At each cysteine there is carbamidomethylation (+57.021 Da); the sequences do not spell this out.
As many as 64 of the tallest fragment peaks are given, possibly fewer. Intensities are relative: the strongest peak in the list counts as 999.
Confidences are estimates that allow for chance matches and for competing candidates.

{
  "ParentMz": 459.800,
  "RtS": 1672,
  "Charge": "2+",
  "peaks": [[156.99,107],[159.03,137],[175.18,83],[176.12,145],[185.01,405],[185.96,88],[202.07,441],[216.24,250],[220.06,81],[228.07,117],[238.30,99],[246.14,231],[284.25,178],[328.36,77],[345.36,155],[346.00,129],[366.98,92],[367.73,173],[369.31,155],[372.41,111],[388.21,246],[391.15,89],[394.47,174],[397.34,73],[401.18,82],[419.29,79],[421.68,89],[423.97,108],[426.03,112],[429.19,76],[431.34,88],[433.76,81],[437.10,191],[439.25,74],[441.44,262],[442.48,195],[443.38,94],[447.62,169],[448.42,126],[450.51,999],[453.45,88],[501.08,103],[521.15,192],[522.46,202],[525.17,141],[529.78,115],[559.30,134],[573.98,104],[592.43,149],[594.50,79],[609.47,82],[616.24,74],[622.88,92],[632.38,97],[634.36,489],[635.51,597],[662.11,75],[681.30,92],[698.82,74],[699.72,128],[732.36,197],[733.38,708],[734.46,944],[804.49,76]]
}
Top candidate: IAVLQGVSK(+4)
Confidence: 0.98
PTMs: a SILAC label on K9 | Molecular formula: C41H71[2H]4N11O12 | Monoisotopic mass: 917.5848 Da | Share of listed intensity explained: 32% | Backbone bonds with an ion: 4 of 8 | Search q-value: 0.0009 | Neutral mass: 917.585 Da | Residues whose order the peaks leave open: I1-A2, Q5-V7, S8-K9
Marked peaks: {"b2": 185.01, "y2": 238.30, "b3": 284.25, "y4 or y8-H2O++": 394.47, "b4": 397.34, "parent-H2O++": 450.51, "y5": 522.46, "y6": 635.51, "b7": 681.30, "y7": 734.46}

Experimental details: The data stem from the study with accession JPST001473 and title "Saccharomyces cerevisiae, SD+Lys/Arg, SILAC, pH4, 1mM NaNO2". Species: Saccharomyces cerevisiae. Sample conditions: material: whole cells; medium: SD medium pH 4.0 with arginine and lysine; time: 1 h; extract: SDS-PAGE gel slice, trypsin digest; silac mix: light untreated control and heavy 1 mM NaNO2. The protease used was trypsin. Mass spectrometer: LTQ Orbitrap. Fragmentation method: CID. Expect fragment mass errors of up to 0.5 m/z.